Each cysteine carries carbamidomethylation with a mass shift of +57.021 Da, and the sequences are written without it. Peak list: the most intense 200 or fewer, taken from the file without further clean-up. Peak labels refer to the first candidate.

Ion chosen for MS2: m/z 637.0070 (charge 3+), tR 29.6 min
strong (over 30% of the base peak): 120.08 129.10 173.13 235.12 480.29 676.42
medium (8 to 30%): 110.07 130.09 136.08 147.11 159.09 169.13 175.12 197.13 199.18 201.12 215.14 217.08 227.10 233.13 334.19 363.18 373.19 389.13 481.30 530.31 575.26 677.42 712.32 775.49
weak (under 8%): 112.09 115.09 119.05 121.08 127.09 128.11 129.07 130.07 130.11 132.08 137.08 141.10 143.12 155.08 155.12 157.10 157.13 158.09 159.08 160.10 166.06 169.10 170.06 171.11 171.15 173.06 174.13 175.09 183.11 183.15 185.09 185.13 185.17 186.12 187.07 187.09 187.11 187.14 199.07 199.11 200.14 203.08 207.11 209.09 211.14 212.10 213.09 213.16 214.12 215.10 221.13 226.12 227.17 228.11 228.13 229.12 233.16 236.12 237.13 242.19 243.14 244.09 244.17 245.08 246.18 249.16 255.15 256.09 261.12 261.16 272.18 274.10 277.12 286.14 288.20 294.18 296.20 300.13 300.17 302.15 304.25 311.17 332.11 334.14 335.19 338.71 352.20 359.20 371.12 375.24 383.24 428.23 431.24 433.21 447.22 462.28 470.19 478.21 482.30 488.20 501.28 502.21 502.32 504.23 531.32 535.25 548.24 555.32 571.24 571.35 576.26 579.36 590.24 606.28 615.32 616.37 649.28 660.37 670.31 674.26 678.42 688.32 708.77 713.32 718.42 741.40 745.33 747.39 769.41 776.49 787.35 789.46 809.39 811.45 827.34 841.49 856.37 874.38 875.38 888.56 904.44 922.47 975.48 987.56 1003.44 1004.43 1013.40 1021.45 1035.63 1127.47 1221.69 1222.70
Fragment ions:
immonium H	110.07
immonium F	120.08
immonium F iso1	121.08
y1-H2O+	129.10
y1-NH3+	130.09
y1-H2O+ iso1	130.11
internal-IG-CO	143.12
y1+	147.11
internal-VG	157.10
internal-GE-CO	159.08
internal-VP-CO	169.13
internal-IG	171.11
internal-GD	173.06
a2+	173.13
a2+ iso1	174.13
b2-H2O+	183.11
internal-IV-CO	185.17
internal-GE	187.07
internal-DV-CO	187.11
internal-VP	197.13
internal-DT-H2O	199.07
b2+	201.12
internal-IV	213.16
internal-DV	215.10
internal-DT	217.08
internal-FI-CO	233.16
internal-PH	235.12
internal-PH iso1	236.12
internal-HV	237.13
y2+	246.18
internal-GDT-H2O	256.09
internal-FI	261.16
internal-GDT	274.10
internal-PVP	294.18
internal-VPV	296.20
internal-DTD	332.11
internal-GEF	334.14
internal-VPH	334.19
internal-VPH iso1	335.19
y6++	338.71
y3+	383.24
internal-GDTD	389.13
internal-PVPH	431.24
internal-VGEF	433.21
y4-H2O+	462.28
y4+	480.29
y4+ iso1	481.30
y4+ iso2	482.30
internal-PVPHV	530.31
internal-PVPHV iso1	531.32
b6-H2O+	571.24
y5+	579.36
b7-H2O+	670.31
y6+	676.42
y6+ iso1	677.42
y6+ iso2	678.42
b7+	688.32
b8+	745.33
y7+	775.49
y7+ iso1	776.49
b9-H2O+	856.37
b9+	874.38
b9+ iso1	875.38
y8+	888.56
b10-H2O+	1003.44
b10+	1021.45
y9+	1035.63
y11+	1221.69
y11+ iso1	1222.70
Best hit: SIGDTDVGEFIVPVPHVK (99%)
Modifications: none
Precursor error: -0.1 ppm
Bond coverage: 12 of 17
Neutral mass: 1907.999 Da
Residues the ladder does not order: S1-I2, G3-V7

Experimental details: The peptides result from digestion with trypsin. Acquisition was done on Q Exactive.